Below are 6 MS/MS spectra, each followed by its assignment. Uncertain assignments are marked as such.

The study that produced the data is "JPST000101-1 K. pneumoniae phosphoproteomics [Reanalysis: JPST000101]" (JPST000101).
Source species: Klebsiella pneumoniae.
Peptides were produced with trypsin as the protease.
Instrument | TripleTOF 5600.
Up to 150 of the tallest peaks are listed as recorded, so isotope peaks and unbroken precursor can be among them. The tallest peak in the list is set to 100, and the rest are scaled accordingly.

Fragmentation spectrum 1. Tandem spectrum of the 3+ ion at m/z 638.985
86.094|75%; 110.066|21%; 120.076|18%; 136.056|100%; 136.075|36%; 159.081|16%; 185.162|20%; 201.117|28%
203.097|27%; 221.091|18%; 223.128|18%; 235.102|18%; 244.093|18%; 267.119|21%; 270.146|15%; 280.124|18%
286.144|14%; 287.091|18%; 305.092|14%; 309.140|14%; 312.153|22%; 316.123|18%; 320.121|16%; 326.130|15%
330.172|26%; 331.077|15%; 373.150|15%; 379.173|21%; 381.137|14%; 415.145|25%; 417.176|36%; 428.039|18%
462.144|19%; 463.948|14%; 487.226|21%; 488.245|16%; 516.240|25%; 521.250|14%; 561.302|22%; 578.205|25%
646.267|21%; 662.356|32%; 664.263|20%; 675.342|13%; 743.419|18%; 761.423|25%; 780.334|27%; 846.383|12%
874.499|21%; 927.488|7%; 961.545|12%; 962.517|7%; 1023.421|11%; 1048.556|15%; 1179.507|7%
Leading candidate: YGC[+57.0215]GSAIASSSLVTEWVK, 90%
Assigned peaks: 561.302 = y(4)+, 662.356 = y(5)+, 761.423 = y(6)+, 874.499 = y(7)+, 961.545 = y(8)+, 1048.556 = y(9)+, 221.091 = b(2)+, 780.334 = b(8)+, 743.419 = y(6)-H2O+, 578.205 = b(6)-H2O+, 1023.421 = b(11)-H2O+, 305.092 = internal C[+57.0215]GS, 417.176 = internal TEW, 86.094 = Imm-L/I, 136.075 = Imm-Y

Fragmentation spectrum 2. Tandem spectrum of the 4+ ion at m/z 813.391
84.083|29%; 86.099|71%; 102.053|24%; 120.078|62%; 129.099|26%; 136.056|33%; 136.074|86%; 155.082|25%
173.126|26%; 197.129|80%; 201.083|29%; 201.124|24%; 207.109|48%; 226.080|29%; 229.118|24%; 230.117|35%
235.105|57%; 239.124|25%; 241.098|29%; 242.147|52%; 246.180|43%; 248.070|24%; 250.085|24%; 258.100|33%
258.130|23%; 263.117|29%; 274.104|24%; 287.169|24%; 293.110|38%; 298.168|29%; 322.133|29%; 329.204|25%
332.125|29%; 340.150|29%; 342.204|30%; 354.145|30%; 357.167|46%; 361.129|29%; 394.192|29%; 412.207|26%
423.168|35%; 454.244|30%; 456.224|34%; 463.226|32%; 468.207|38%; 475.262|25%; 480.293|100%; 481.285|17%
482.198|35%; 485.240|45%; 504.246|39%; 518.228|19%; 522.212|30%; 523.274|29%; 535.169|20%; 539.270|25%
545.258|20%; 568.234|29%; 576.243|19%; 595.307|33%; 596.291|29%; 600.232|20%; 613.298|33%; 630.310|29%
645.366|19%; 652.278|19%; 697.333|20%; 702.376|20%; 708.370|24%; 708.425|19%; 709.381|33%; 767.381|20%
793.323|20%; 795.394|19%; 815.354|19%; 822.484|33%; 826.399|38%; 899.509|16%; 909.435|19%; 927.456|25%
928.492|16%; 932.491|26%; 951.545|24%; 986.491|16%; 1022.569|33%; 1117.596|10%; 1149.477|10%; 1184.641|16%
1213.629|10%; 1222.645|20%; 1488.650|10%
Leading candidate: IQENQNVTVSC[+57.0215]AEGDTGYVYAELLDFSVK selected as M+1, 80%
Assigned peaks: 246.180 = y(2)+, 595.307 = y(5)+, 1184.641 = y(10)+, 242.147 = b(2)+, 485.240 = b(4)+, 613.298 = b(5)+, 826.399 = b(7)+, 927.456 = b(8)+, 932.491 = y(8)-H2O+, 468.207 = b(4)-NH3+, 909.435 = b(8)-H2O+, 274.104 = internal GDT, 342.204 = internal LLD, 86.099 = Imm-L/I, 120.078 = Imm-F, 136.074 = Imm-Y

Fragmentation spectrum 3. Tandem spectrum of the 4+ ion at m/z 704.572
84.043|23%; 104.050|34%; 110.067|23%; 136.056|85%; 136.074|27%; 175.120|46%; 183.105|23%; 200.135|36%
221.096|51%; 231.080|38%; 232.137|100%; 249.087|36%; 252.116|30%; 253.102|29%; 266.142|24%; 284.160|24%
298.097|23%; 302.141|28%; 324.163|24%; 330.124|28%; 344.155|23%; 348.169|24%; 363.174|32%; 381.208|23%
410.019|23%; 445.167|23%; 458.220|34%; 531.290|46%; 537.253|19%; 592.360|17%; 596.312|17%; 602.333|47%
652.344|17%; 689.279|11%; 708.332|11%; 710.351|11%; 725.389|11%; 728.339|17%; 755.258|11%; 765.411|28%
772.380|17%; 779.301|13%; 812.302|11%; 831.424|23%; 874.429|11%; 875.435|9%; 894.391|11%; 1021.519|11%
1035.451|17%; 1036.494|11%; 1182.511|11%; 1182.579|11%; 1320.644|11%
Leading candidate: NLMTVGEM[+15.9949]SSTSLEHC[+57.0215]QQYAALDGR selected as M+1, 40%; else NLM[+15.9949]TVGEMSSTSLEHC[+57.0215]QQYAALDGR selected as M+1, 20%; else N[+0.9840]LMTVGEM[+15.9949]SSTSLEHC[+57.0215]QQYAALDGR, 10%
Assigned peaks (top candidate): 175.120 = y(1)+, 232.137 = y(2)+, 531.290 = y(5)+, 602.333 = y(6)+, 1021.519 = y(9)+, 1035.451 = y(18)++, 728.339 = b(7)-NH3+, 200.135 = a(2)+, 104.050 = Imm-M, 136.074 = Imm-Y

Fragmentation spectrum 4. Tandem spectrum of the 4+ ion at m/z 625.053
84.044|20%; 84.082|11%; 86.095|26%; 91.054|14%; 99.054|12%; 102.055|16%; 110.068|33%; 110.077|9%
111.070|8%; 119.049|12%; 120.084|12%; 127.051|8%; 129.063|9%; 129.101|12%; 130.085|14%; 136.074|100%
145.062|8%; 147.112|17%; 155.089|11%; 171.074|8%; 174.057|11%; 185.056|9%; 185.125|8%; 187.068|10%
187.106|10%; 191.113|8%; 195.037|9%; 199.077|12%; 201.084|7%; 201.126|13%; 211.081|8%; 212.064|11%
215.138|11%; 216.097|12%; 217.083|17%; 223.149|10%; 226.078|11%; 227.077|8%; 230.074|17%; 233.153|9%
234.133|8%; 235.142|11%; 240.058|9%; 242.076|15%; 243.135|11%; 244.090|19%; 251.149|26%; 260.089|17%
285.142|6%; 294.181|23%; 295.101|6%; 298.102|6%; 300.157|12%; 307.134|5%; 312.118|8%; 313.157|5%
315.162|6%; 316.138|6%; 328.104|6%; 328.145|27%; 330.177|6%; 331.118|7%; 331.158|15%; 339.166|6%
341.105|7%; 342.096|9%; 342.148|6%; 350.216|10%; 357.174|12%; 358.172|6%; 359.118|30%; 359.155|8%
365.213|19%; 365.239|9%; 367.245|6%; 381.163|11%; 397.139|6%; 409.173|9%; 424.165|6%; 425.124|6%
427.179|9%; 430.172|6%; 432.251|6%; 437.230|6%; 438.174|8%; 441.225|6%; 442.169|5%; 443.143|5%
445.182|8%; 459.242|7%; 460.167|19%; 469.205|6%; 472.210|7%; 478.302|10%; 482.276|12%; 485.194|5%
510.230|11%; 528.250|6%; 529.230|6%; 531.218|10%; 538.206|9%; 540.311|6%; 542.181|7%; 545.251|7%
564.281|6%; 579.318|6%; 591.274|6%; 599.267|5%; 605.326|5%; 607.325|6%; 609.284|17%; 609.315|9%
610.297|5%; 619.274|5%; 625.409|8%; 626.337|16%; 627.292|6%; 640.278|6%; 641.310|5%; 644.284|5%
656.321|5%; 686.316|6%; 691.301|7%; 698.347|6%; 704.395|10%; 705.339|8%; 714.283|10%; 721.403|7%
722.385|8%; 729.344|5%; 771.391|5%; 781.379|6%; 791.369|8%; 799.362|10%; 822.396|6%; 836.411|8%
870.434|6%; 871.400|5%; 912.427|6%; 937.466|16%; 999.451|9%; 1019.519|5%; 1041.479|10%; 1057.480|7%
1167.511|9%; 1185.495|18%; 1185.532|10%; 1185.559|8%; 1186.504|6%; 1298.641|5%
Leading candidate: GSDVLHW[+3.9949]AEGELYVTDNEIAFK, 85%
Assigned peaks: 147.112 = y(1)+, 294.181 = y(2)+, 365.213 = y(3)+, 478.302 = y(4)+, 836.411 = y(7)+, 937.466 = y(8)+, 145.062 = b(2)+, 260.089 = b(3)+, 359.155 = b(4)+, 799.362 = b(7)+, 999.451 = b(9)+, 1185.532 = b(11)+, 129.101 = y(1)-H2O+, 130.085 = y(1)-NH3+, 1019.519 = y(9)-NH3+, 127.051 = b(2)-H2O+, 242.076 = b(3)-H2O+, 1167.511 = b(11)-H2O+, 822.396 = b(15)-H2O++, 331.158 = a(4)+, 300.157 = internal GEL, 339.166 = internal NEI-H2O, 350.216 = internal VLH, 357.174 = internal NEI, 359.118 = internal DNE, 441.225 = internal LHW[+3.9949], 460.167 = internal TDNE, 84.044 = Imm-E-H2O, 84.082 = Imm-K-NH3, 86.095 = Imm-L/I, 102.055 = Imm-E, 110.068 = Imm-H, 136.074 = Imm-Y, 111.070 = Imm-H isotope

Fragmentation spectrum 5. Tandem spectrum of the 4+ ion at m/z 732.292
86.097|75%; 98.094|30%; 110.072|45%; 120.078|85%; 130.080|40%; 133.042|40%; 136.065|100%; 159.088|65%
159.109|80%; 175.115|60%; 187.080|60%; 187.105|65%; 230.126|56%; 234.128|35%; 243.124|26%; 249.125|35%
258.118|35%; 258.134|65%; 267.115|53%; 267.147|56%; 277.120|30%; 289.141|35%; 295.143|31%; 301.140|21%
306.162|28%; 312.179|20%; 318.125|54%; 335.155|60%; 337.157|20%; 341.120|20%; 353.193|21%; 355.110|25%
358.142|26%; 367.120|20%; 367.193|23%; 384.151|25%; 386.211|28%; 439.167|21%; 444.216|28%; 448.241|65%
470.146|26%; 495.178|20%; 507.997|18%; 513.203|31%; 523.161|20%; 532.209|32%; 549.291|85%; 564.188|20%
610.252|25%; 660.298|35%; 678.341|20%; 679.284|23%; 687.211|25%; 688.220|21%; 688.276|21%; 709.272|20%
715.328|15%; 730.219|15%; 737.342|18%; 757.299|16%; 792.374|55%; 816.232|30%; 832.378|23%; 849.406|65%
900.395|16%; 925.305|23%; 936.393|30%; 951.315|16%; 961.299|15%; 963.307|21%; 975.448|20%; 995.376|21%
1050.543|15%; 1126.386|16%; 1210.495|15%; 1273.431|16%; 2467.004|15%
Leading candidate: SVAWFFEGC[+57.0215]GHC[+57.0215]DYC[+57.0215]NSGNETLC[+57.0215]R, 90%
Assigned peaks: 335.155 = y(2)+, 448.241 = y(3)+, 549.291 = y(4)+, 678.341 = y(5)+, 792.374 = y(6)+, 1210.495 = y(10)+, 187.105 = b(2)+, 444.216 = b(4)+, 318.125 = y(2)-NH3+, 832.378 = y(7)-NH3+, 849.406 = b(7)-H2O+, 86.097 = Imm-L/I, 110.072 = Imm-H, 120.078 = Imm-F

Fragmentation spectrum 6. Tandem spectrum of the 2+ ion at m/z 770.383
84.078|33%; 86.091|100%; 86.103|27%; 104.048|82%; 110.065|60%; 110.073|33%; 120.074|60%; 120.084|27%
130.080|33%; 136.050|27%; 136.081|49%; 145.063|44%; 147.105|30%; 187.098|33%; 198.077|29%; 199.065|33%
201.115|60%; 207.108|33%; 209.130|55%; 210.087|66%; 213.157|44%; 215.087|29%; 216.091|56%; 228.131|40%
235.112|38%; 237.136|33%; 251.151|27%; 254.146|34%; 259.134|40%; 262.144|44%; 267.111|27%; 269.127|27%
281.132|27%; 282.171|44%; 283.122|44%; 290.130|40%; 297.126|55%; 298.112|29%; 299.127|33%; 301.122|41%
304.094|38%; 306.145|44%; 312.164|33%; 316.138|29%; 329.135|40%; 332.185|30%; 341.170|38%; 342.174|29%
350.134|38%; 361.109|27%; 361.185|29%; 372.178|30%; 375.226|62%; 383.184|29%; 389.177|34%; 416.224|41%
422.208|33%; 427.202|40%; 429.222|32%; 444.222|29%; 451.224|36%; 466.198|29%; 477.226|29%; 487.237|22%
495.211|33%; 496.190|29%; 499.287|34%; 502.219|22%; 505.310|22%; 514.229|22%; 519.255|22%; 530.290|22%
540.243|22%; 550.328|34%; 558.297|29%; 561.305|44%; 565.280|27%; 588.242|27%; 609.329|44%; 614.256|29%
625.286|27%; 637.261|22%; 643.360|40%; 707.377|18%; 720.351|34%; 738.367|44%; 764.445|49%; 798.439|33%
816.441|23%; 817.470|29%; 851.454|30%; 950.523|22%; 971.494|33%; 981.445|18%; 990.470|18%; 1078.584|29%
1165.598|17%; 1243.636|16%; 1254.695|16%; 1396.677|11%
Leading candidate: N[+0.9840]GMASGAVIESFLDK, 90%
Assigned peaks: 262.144 = y(2)+, 375.226 = y(3)+, 609.329 = y(5)+, 738.367 = y(6)+, 851.454 = y(7)+, 950.523 = y(8)+, 1078.584 = y(10)+, 1165.598 = y(11)+, 304.094 = b(3)+, 720.351 = y(6)-H2O+, 145.063 = a(2)+, 120.084 = Imm-F